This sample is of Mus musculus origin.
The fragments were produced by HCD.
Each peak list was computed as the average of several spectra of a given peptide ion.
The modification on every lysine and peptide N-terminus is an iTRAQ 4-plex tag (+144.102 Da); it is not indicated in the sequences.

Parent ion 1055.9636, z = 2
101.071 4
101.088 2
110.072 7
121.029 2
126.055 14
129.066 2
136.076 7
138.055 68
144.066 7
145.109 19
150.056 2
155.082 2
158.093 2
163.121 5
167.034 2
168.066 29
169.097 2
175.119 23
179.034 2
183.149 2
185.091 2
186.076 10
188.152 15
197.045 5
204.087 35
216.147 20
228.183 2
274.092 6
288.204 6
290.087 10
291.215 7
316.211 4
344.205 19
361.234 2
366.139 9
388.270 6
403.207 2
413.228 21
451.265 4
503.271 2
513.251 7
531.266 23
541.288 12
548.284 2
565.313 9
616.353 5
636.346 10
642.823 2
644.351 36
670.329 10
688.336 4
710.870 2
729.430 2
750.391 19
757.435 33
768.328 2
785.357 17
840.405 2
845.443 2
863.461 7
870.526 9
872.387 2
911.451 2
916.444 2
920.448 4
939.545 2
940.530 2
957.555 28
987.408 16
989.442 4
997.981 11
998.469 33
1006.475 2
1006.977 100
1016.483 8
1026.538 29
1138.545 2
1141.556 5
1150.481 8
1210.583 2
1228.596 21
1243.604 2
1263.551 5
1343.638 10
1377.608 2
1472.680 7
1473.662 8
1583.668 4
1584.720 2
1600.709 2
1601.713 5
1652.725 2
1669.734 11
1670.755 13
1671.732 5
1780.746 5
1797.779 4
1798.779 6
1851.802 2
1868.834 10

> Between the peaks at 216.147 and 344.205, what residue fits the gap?
The residue matching the gap of 128.058 is glutamine (Q), residue mass 128.059.

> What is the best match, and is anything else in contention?
AQS(+79.97)QEDSDYINANYIR
Match confidence: 99%

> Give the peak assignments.
175.119: y1 +R, 288.204: y2 +I, 451.265: y3 +Y, 565.313: y4 +N, 636.346: y5 +A, 750.391: y6 +N, 863.461: y7 +I, 1026.538: y8 +Y, 1141.556: y9 +D, 1228.596: y10 +S, 1343.638: y11 +D, 1472.680: y12 +E, 1600.709: y13 +Q, 216.147: b1 +A, 344.205: b2 +Q, 158.093: y1-NH3, 548.284: y4-NH3, 1210.583: y10-H2O, 1583.668: y13-NH3, 1669.734: y14-H3PO4, 1797.779: y15-H3PO4, 413.228: b3-H3PO4, 541.288: b4-H3PO4, 670.329: b5-H3PO4, 785.357: b6-H3PO4, 872.387: b7-H3PO4, 987.408: b8-H3PO4, 1150.481: b9-H3PO4, 1263.551: b10-H3PO4, 1377.608: b11-H3PO4, 188.152: a1, 316.211: a2, 1006.977: prec-H3PO4²⁺, 101.071: Q immonium, 136.076: Y immonium, 145.109: whole tag, 1473.662: y12+i, 1670.755: y14-H3PO4+i, 1671.732: y14-H3PO4+2i, 1798.779: y15-H3PO4+i